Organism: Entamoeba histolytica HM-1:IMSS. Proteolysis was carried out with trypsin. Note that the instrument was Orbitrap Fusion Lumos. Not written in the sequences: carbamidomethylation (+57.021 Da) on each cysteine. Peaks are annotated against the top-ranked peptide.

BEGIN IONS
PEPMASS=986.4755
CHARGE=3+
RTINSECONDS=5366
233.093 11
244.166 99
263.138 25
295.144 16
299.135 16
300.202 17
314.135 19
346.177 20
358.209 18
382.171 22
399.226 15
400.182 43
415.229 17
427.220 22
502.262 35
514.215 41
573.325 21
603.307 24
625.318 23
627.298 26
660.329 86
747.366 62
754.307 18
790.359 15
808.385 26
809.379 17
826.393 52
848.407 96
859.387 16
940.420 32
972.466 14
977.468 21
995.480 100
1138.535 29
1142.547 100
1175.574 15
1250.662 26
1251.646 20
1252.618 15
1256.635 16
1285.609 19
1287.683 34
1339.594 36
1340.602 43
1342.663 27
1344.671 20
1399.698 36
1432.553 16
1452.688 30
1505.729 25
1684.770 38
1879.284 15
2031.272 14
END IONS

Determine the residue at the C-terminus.
K (lysine).

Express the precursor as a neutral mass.
(m/z − 1.00728) × 3 = 2956.405 Da.

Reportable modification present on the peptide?
Negative.

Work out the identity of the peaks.
244.17 → y2 +PK
358.21 → y3 +N
415.23 → y4 +G
502.26 → y5 +S
603.31 → y6 +T
660.33 → y7 +G
747.37 → y8 +S
848.41 → y9 +T
995.48 → y10 +F
1142.55 → y11 +F
1342.66 → y13 +SI
1505.73 → y14 +Y
299.14 → b3 +SNP
400.18 → b4 +T
826.39 → b8
1339.59 → b13
1452.69 → b14 +I
977.47 → y10-18
382.17 → b4-18
808.39 → b8-18
1684.77 → b16-18
295.14 → FF internal
314.14 → PTD internal
427.22 → PTDL internal
514.22 → PSVDD internal
625.32 → PTPTDL internal
627.30 → PSVDDI internal
1340.60 → b13 isotope

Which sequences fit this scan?
SNPTPTDLPSVDDIYSIFFTSGTSGNPK 99%

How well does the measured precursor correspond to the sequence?
The calculated value is m/z 986.4732, and the resulting error is +2.3 ppm.